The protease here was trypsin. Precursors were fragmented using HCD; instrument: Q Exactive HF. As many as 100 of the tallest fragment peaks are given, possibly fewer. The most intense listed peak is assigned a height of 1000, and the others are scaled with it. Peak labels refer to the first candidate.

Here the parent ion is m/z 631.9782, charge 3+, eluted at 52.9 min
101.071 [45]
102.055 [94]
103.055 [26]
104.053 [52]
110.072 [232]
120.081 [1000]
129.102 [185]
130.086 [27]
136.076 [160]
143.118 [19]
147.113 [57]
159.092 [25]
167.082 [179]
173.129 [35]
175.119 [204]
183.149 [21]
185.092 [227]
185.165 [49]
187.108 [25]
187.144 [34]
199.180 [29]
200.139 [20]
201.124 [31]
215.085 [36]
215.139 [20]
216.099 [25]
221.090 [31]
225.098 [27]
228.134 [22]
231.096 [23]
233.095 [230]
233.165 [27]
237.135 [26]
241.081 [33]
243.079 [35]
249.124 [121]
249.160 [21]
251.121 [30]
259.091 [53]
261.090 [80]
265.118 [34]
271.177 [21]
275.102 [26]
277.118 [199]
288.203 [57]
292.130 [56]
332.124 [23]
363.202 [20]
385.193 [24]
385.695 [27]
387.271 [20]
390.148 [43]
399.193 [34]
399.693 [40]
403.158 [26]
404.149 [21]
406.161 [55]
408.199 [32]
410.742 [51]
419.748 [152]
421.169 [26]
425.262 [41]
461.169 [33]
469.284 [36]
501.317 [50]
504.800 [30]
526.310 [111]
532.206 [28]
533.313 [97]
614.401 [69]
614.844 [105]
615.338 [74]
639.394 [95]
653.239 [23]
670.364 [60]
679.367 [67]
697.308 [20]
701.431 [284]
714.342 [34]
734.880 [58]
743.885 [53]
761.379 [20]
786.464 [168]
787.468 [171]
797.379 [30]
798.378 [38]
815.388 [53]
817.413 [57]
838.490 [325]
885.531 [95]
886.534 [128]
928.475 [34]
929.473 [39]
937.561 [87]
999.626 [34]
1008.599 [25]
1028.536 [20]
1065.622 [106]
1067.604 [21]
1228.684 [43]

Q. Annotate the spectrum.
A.
  175.119 y1 +R
  288.203 y2 +L
  387.271 y3 +V
  501.317 y4 +N
  614.401 y5 +I
  701.431 y6 +S
  838.490 y7 +H
  419.748 y7(2+)
  937.561 y8 +V
  469.284 y8(2+)
  1008.599 y9 +A
  504.800 y9(2+)
  1065.622 y10 +G
  533.313 y10(2+)
  1228.684 y11 +Y
  614.844 y11(2+)
  679.367 y12(2+) +E
  743.885 y13(2+) +E
  817.413 y14(2+) +F
  261.090 b2 +EM
  697.308 b12(2+)
  271.177 y2-NH3
  410.742 y7-H2O(2+)
  670.364 y12-H2O(2+)
  734.880 y13-H2O(2+)
  243.079 b2-H2O
  390.148 b3-H2O
  102.055 a1
  233.095 a2
  173.129 SI-CO internal
  200.139 IN-CO internal
  201.124 SI internal
  225.098 HS internal
  228.134 IN internal
  231.096 EE-CO internal
  237.135 VH internal
  241.081 EE-H2O internal
  249.124 FE-CO internal
  259.091 EE internal
  277.118 FE internal
  292.130 YGA internal
  406.161 FEE internal
  421.169 EYGA internal
  104.053 M immonium
  110.072 H immonium
  120.081 F immonium
  136.076 Y immonium

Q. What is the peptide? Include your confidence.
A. EMFEEYGAVHSINVLR
Assignment confidence: confident, 99%

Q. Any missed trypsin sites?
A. Zero missed sites.

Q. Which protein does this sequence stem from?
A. AT31783p (aret-RB, C8VV87), residues 375 to 390; number of other genes with the same peptide: 1.

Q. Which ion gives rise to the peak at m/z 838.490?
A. At m/z 838.490: y7, corresponding to the last 7 residues (HSINVLR), charge 1+.

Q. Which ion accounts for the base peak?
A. m/z 120.081 is identified as F immonium, representing the immonium ion of phenylalanine.